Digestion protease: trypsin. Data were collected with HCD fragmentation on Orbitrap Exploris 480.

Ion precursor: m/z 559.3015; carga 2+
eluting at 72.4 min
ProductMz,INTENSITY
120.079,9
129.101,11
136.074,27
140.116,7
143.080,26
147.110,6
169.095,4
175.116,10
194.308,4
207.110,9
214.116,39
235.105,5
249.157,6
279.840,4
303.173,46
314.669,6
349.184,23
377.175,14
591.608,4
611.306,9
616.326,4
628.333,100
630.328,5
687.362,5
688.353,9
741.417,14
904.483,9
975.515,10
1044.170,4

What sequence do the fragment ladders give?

Neutral mass 1116.588 Da (precursor m/z 559.3015, 2+).

y series, read from the C-terminus, starting from water plus a proton (19.018):
y1 175.116: +156.098 = R
y2 303.173: +128.057 = Q
y ion 628.333: +325.160 = an unassigned stretch
y ion 741.417: +113.084 = L/I
y ion 904.483: +163.066 = Y
y ion 975.515: +71.032 = A
What remains between the final y ion and the whole peptide (MH+)? 142.08 = tentatively A + A

From the N-terminus, the b series, with one proton (1.007) as its origin:
b2 143.080: +142.073 = tentatively A + A
b3 214.116: +71.036 = A
b4 377.175: +163.059 = Y

Putting the steps together: [142.073]AYL[325.160]QR. This is not a full sequence. L stands for leucine or isoleucine, which have the same mass.

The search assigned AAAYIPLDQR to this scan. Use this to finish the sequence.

AA weighs 142.074, for the gap of 142.073.
PLD weighs 325.164, for the gap of 325.160.
Total: 1116.593 Da calculated, 1116.588 Da from the precursor.

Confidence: confident
Assigned peaks: 136.07: immonium Y, 143.08: b2, 175.12: y1, 207.11: int. AY-CO, 214.12: b3, 235.11: int. AY, 303.17: y2, 314.67: y5++, 349.18: a4, 377.18: b4, 611.31: y5-NH3, 628.33: y5, 741.42: y6, 904.48: y7, 975.52: y8